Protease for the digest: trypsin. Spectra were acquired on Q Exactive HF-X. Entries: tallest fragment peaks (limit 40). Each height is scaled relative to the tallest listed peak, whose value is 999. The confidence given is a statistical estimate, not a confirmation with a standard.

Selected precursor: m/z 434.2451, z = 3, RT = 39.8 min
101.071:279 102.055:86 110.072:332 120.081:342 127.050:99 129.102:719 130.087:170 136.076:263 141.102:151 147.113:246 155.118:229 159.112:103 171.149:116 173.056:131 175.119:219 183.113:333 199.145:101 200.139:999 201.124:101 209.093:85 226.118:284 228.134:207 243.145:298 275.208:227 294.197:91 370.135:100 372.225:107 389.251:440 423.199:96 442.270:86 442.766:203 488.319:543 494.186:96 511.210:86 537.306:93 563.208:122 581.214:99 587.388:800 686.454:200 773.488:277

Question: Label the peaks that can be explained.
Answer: {"y1 +K": 147.113, "y2 +K": 275.208, "y3 +N": 389.251, "y4 +V": 488.319, "y5 +V": 587.388, "y5(2+)": 294.197, "y6 +V": 686.454, "y7 +S": 773.488, "y10(2+) +GDQ": 537.306, "b2 +NL": 228.134, "y1-H2O": 129.102, "y1-NH3": 130.087, "y3-NH3": 372.225, "y8-H2O(2+)": 442.270, "y8-NH3(2+)": 442.766, "b5-NH3": 511.210, "a2": 200.139, "int VV-CO": 171.149, "int GD": 173.056, "int VV": 199.145, "int NK": 243.145, "imm Q": 101.071}

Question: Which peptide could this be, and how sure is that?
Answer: NLGDQSVVVNKK (99%)

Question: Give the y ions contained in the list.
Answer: y1, y2, y3, y4, y5, y6, y7 and y10.

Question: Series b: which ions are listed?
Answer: b2.